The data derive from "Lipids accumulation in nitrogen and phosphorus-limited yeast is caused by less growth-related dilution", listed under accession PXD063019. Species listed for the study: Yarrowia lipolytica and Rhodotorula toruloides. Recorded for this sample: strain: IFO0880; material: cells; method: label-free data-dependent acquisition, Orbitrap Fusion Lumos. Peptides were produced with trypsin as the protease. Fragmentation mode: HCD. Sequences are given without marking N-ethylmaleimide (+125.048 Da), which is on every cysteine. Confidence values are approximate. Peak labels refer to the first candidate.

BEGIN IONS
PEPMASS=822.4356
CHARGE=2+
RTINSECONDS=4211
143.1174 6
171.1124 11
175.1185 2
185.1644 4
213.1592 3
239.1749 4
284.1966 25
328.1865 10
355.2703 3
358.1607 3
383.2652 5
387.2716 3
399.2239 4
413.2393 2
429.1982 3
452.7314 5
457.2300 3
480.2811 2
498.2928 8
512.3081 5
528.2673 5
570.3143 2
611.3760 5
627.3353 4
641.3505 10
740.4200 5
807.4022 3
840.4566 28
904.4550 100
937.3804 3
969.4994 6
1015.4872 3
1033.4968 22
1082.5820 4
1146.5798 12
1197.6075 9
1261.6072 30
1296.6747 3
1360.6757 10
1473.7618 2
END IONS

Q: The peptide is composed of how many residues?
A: Peptide length = 15 residues.

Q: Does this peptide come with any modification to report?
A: Yes. Reportable: oxidation on M11.

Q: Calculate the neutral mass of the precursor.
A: 1642.857 Da. Working: subtract the proton mass 1.00728 from the m/z, then multiply by 2.

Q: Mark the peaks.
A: 175.12 is y1, 387.27 is y3, 807.40 is y7, 904.46 is y8, 452.73 is y8²⁺, 1033.50 is y9, 1146.58 is y10, 1261.61 is y11, 1360.68 is y12, 1473.76 is y13, 171.11 is b2, 284.20 is b3, 383.27 is b4, 498.29 is b5, 611.38 is b6, 740.42 is b7, 840.46 is y8-CH4SO, 969.50 is y9-CH4SO, 1015.49 is y9-H2O, 1082.58 is y10-CH4SO, 1197.61 is y11-CH4SO, 1296.67 is y12-CH4SO, 480.28 is b5-H2O, 143.12 is a2, 355.27 is a4, 185.16 is int. VL-CO, 213.16 is int. VL, 328.19 is int. LVD, 358.16 is int. DLE, 457.23 is int. VDLE

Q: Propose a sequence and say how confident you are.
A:
* AVLVDLEPGTM[Oxidation]DVIR	99%

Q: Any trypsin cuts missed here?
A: No missed cleavages.

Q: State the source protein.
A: Tubulin beta chain (AAT19DRAFT_12261, A0A2T0AFR5, Rhodotorula toruloides), residues 63 to 77 (not unique: other genes encoding it, 2).

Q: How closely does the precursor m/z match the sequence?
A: Error -2.0 ppm vs. calculated m/z 822.4373.